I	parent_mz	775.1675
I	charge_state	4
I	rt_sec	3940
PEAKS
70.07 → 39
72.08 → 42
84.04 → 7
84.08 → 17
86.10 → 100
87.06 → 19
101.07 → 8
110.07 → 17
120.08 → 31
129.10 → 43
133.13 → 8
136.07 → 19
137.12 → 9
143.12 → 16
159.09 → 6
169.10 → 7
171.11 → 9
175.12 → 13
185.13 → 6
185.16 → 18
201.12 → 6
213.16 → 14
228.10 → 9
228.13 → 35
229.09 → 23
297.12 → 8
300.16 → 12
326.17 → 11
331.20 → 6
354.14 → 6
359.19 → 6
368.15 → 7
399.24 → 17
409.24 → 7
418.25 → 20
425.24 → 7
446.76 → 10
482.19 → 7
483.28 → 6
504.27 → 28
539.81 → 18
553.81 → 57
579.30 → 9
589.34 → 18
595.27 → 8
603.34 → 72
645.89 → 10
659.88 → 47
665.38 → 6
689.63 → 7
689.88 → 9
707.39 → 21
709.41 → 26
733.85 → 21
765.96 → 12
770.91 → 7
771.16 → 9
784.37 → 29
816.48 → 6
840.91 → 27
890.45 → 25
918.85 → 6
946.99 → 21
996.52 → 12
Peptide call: ARGFFKKGDVVIVLTGWRPGSGFTNTMR, probability 90%
Elemental formula: C141H221N41O36S
Error: -1.1 ppm
Bonds covered: 12 of 27
From protein: Pyruvate kinase PKM (PKM, P14618)
Location: 499-526
Taxon: Homo sapiens
Precursor neutral mass: 3096.641 Da
Peak labels: 70.07 -> imm P, 72.08 -> imm V, 84.08 -> imm K-NH3, 86.10 -> imm L/I, 87.06 -> imm N, 120.08 -> imm F, 159.09 -> imm W, 175.12 -> y1, 185.16 -> internal-VI-CO, 213.16 -> internal-VI, 409.24 -> b7-H2O++, 418.25 -> b7++, 446.76 -> b8++, 504.27 -> b9++, 553.81 -> b10++, 579.30 -> b5, 603.34 -> b11++, 659.88 -> b12++, 707.39 -> b6, 709.41 -> b13++, 733.85 -> y13++, 765.96 -> b14++, 770.91 -> prec-NH3++++, 771.16 -> prec-NH3++++ isotope, 784.37 -> y14++, 816.48 -> b15++, 840.91 -> y15++, 890.45 -> y16++, 946.99 -> y17++, 996.52 -> y18++

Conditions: Organism: Homo sapiens. enzyme=trypsin. These are HCD spectra.